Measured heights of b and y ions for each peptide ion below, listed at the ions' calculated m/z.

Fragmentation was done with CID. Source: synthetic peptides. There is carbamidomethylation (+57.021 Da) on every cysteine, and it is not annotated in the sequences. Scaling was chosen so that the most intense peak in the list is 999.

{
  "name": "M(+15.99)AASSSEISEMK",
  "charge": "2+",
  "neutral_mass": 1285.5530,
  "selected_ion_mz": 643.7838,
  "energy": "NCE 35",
  "ms2": [[219.080,247,"b2"],[278.153,58,"y2"],[290.117,181,"b3"],[368.681,2,"y6++"],[377.149,90,"b4"],[407.196,46,"y3"],[412.197,3,"y7++"],[464.181,35,"b5"],[494.228,256,"y4"],[499.229,3,"y9++"],[534.747,27,"y10++"],[551.213,21,"b6"],[570.266,21,"y11++"],[607.312,120,"y5"],[680.256,36,"b7"],[736.355,92,"y6"],[793.340,115,"b8"],[823.387,253,"y7"],[880.372,41,"b9"],[910.419,411,"y8"],[997.451,999,"y9"],[1009.414,56,"b10"],[1068.488,577,"y10"],[1139.525,57,"y11"],[1140.455,64,"b11"]]
}

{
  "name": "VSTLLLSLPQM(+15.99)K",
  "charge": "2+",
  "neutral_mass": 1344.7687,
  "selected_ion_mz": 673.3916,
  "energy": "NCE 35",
  "ms2": [[288.155,7,"b3"],[294.148,21,"y2"],[360.191,1,"y6++"],[401.239,17,"b4"],[422.207,10,"y3"],[473.276,8,"y8++"],[514.324,77,"b5"],[519.260,999,"y4"],[580.341,22,"y10++"],[623.857,19,"y11++"],[627.408,126,"b6"],[632.344,158,"y5"],[714.440,60,"b7"],[719.376,290,"y6"],[827.524,243,"b8"],[832.460,183,"y7"],[924.576,10,"b9"],[945.544,70,"y8"],[1052.635,8,"b10"],[1058.628,9,"y9"],[1159.676,10,"y10"],[1199.670,40,"b11"],[1246.708,1,"y11"]]
}

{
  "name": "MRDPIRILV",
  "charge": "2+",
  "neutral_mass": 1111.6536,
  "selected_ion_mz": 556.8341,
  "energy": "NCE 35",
  "ms2": [[231.170,27,"y2"],[288.149,104,"b2"],[307.160,22,"b5++"],[307.223,22,"y5++"],[344.254,16,"y3"],[385.211,168,"b6++"],[403.176,894,"b3"],[413.263,16,"y7++"],[441.753,120,"b7++"],[491.314,40,"y8++"],[498.295,353,"b8++"],[500.229,92,"b4"],[613.313,27,"b5"],[613.440,27,"y5"],[710.492,999,"y6"],[769.414,5,"b6"],[825.519,136,"y7"],[882.498,5,"b7"],[995.582,14,"b8"]]
}

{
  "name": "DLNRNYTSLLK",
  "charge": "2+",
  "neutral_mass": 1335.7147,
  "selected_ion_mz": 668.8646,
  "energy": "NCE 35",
  "ms2": [[229.118,9,"b2"],[260.197,123,"y2"],[281.184,6,"y5++"],[307.156,2,"b5++"],[343.161,3,"b3"],[373.281,48,"y3"],[388.688,4,"b6++"],[439.212,12,"b7++"],[460.313,85,"y4"],[482.728,31,"b8++"],[497.788,5,"y8++"],[499.262,48,"b4"],[539.270,43,"b9++"],[554.809,63,"y9++"],[561.361,68,"y5"],[595.812,20,"b10++"],[611.351,999,"y10++"],[613.305,53,"b5"],[724.424,30,"y6"],[776.369,72,"b6"],[838.467,53,"y7"],[877.416,101,"b7"],[964.448,210,"b8"],[994.568,10,"y8"],[1077.532,614,"b9"],[1108.611,15,"y9"],[1190.616,548,"b10"],[1221.695,1,"y10"]]
}

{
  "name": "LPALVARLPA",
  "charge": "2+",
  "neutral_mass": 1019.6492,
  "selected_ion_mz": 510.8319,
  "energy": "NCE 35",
  "ms2": [[187.108,353,"y2"],[211.144,91,"b2"],[264.169,8,"y5++"],[282.181,257,"b3"],[300.192,94,"y3"],[313.703,10,"y6++"],[361.240,62,"b7++"],[370.245,8,"y7++"],[395.265,198,"b4"],[405.763,13,"y8++"],[454.290,982,"y9++"],[456.293,416,"y4"],[466.308,999,"b9++"],[494.334,257,"b5"],[527.330,654,"y5"],[565.371,155,"b6"],[626.398,654,"y6"],[721.472,111,"b7"],[739.482,209,"y7"],[810.520,299,"y8"],[834.556,394,"b8"],[907.572,42,"y9"],[931.609,52,"b9"]]
}

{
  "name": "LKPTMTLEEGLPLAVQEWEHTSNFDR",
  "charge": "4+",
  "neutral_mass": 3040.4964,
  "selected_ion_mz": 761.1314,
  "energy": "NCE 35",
  "ms2": [[242.186,7,"b2"],[276.132,1,"y4++"],[286.167,1,"b5++"],[339.239,1,"b3"],[370.172,1,"y6++"],[393.233,2,"b7++"],[437.214,2,"y3"],[438.702,3,"y7++"],[440.287,4,"b4"],[457.754,8,"b8++"],[483.544,2,"y11+++"],[516.567,5,"y12+++"],[522.276,7,"b9++"],[540.246,3,"y13+++"],[550.786,12,"b10++"],[551.257,14,"y4"],[571.327,4,"b5"],[577.941,2,"y14+++"],[596.263,18,"y9++"],[607.328,61,"b11++"],[610.292,580,"y15+++"],[638.289,3,"y5"],[647.987,20,"y16+++"],[655.855,5,"b12++"],[660.784,10,"y10++"],[666.994,7,"y17+++"],[672.375,13,"b6"],[712.397,17,"b13++"],[724.813,17,"y11++"],[739.337,34,"y6"],[747.915,17,"b14++"],[753.022,12,"y19+++"],[768.396,2,"b20+++"],[774.347,72,"y12++"],[785.459,10,"b7"],[790.717,6,"y20+++"],[802.079,13,"b21+++"],[809.866,70,"y13++"],[824.399,6,"y21+++"],[861.479,4,"b16++"],[866.408,28,"y14++"],[868.080,6,"y22+++"],[876.396,7,"y7"],[901.762,1,"y23+++"],[914.934,999,"y15++"],[918.127,5,"b24+++"],[926.000,10,"b17++"],[934.113,62,"y24+++"],[956.469,5,"b25+++"],[971.476,32,"y16++"],[976.811,4,"y25+++"],[999.987,75,"y17++"],[1005.438,2,"y8"],[1043.544,6,"b9"],[1064.508,35,"y18++"],[1083.561,5,"b19++"],[1100.566,29,"b10"],[1152.091,2,"b20++"],[1185.572,4,"y20++"],[1191.518,1,"y9"],[1213.650,112,"b11"],[1236.095,1,"y21++"],[1246.130,1,"b22++"],[1310.702,1,"b12"],[1320.560,2,"y10"],[1352.140,1,"y23++"],[1376.686,1,"b24++"],[1423.786,1,"b13"]]
}